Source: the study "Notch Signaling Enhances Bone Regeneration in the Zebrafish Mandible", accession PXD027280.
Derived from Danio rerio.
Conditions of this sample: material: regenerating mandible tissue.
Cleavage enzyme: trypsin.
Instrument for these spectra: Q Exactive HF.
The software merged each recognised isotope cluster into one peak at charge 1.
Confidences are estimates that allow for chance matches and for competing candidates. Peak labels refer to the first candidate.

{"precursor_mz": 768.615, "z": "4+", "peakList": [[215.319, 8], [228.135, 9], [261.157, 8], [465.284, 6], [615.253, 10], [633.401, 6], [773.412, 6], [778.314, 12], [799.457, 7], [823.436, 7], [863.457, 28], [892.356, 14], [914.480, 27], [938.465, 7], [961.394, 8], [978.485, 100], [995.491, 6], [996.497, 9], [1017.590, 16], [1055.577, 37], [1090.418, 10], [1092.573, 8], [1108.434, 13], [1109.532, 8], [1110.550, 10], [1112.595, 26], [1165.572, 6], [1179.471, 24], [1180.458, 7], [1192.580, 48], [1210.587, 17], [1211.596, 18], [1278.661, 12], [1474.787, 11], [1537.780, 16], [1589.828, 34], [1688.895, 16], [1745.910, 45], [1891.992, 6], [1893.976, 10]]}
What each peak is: y2 +NK (261.157); y10 (1055.577); y13 +FSK(+57.02) (1474.787); y14 +D (1589.828); y15 +V (1688.895); y16 +G (1745.910); b5 (615.253); b6 +Y (778.314); b7 +N (892.356); b9 +SE (1108.434); b10 +A (1179.471); b9-H2O (1090.418)
Leading candidate: DAQHYYNSEAFGVDFSK(+57.02)PEIAAAEINK - 15%; or DAQHYYNSEAFGVDFSKPEIAAAE(+57.02)INK - 10%
Too few site-determining ions to place the modification firmly.
Measured neutral mass: 3070.431 Da